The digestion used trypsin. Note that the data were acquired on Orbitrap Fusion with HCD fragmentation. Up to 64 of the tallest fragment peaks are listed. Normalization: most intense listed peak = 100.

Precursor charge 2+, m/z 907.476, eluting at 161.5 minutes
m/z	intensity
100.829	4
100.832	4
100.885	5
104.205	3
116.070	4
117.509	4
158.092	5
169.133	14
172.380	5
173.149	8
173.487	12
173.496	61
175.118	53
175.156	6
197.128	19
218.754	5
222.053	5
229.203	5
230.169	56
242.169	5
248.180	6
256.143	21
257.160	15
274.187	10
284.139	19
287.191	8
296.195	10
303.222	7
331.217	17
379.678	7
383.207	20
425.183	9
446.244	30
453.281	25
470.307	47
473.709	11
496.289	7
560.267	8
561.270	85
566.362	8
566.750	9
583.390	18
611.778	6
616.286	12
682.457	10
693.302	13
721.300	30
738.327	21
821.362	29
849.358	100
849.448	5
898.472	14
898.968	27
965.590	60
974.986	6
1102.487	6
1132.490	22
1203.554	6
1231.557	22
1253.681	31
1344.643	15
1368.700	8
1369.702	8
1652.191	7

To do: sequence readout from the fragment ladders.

Precursor m/z = 907.476, charge = 2+, neutral mass = 1812.937 Da.

y ions read from the C-terminal end; the starting point is water plus a proton (19.018):
y1 175.118: +156.100 = R
y2 274.187: +99.069 = V
y4 470.307: +196.120 = a gap that fits P + V (order open)
y5 583.390: +113.083 = L/I
y6 682.457: +99.067 = V
y8 965.590: +283.133 = a gap that fits P + W (order open)
y10 1253.681: +288.091 = a gap that fits C(+57.02) + Q (order open)
y11 1368.700: +115.019 = D
From the end of the y ladder to the whole peptide (MH+): 445.24 = a gap that fits D + T, or E + S, after taking off the terminal +229.16 (order open)

The b-ion series, read from the N-terminus, with a start of 1.007 (one proton):
b1 331.217: +330.210 = T with the terminal +229.16
b2 446.244: +115.027 = D
b3 561.270: +115.026 = D
b4 721.300: +160.030 = C(+57.02)
b5 849.358: +128.058 = Q
b7 1132.490: +283.132 = a gap that fits P + W (order open)
b8 1231.557: +99.067 = V
b9 1344.643: +113.086 = L/I

Sequence with mass gaps: (+229.16)-TDDC(+57.02)Q[283.132]VL[196.120]VR. Read L as L or I.

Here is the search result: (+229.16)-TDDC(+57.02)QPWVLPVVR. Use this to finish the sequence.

283.132: PW, 283.132 by calculation
196.120: PV, 196.121 by calculation
The peptide's calculated mass is 1812.940 Da.

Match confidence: 99%
Assignments:
mz,ion
158.09,y1-NH3
169.13,internal PV-CO
175.12,y1
197.13,internal PV
230.17,whole tag
256.14,internal PW-CO
257.16,y2-NH3
274.19,y2
284.14,internal PW
296.20,internal PVV
303.22,a1
331.22,b1
383.21,internal PWV
446.24,b2
453.28,y4-NH3
470.31,y4
496.29,internal PWVL
561.27,b3
566.36,y5-NH3
583.39,y5
682.46,y6
693.30,a4
721.30,b4
821.36,a5
849.36,b5
898.47,parent-H2O(2+)
898.97,parent-NH3(2+)
965.59,y8
1132.49,b7
1231.56,b8
1253.68,y10
1344.64,b9
1368.70,y11
1369.70,y11+i